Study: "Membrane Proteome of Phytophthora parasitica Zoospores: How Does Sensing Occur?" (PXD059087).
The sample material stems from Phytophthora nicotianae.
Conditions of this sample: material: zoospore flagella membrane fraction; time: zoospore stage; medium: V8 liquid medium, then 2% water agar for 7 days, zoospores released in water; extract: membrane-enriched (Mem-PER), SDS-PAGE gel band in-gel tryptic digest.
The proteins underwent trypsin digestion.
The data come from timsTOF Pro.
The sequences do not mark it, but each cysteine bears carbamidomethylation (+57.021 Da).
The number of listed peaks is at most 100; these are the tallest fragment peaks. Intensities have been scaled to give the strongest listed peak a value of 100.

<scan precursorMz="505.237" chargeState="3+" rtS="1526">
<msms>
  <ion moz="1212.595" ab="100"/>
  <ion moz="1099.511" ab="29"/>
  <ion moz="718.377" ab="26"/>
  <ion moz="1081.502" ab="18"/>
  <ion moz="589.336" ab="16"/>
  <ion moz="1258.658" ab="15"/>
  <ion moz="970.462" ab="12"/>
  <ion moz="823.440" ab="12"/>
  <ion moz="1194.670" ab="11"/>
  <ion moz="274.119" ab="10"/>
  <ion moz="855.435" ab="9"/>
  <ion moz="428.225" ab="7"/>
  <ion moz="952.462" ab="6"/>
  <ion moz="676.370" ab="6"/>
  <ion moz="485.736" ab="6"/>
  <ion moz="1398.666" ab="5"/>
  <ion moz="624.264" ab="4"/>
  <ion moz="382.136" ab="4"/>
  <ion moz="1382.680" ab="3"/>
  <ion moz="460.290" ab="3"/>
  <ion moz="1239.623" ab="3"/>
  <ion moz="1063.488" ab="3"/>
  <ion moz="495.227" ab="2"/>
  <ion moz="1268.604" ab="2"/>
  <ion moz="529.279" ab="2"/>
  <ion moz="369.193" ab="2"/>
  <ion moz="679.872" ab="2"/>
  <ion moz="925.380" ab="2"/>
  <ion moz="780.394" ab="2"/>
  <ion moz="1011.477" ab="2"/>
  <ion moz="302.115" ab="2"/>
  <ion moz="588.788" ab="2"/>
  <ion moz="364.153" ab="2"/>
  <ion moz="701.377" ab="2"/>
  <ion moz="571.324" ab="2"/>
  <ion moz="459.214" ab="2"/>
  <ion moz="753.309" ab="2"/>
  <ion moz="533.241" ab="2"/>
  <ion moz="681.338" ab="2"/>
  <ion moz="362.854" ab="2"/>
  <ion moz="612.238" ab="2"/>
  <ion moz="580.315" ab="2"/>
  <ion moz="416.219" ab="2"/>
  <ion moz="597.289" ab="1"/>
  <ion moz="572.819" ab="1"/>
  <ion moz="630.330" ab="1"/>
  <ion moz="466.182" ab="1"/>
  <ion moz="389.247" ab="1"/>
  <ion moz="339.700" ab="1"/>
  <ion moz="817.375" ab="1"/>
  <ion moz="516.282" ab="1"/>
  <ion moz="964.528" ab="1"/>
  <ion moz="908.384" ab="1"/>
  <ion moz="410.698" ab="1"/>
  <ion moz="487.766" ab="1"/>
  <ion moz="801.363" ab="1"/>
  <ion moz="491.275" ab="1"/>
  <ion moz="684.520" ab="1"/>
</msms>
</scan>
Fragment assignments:
y3 +TLR: 389.25
y4 +A: 460.29
y5 +E: 589.34
y6 +E: 718.38
y7 +H: 855.44
y7(2+): 428.23
y8 +D: 970.46
y8(2+): 485.74
y9 +E: 1099.51
y10 +L: 1212.60
y11 +W: 1398.67
b2 +DW: 302.12
b7: 925.38
y5-18: 571.32
y8-18: 952.46
y9-18: 1081.50
a2: 274.12
int(EDH): 382.14
Candidate: DWLEDHEEATLR (confidence 99%)
Mods: none | Chemical formula: C65H96N18O24 | Intensity explained: 70% | Bond coverage: 9 of 11 | Stretches of unproven order: T10-R12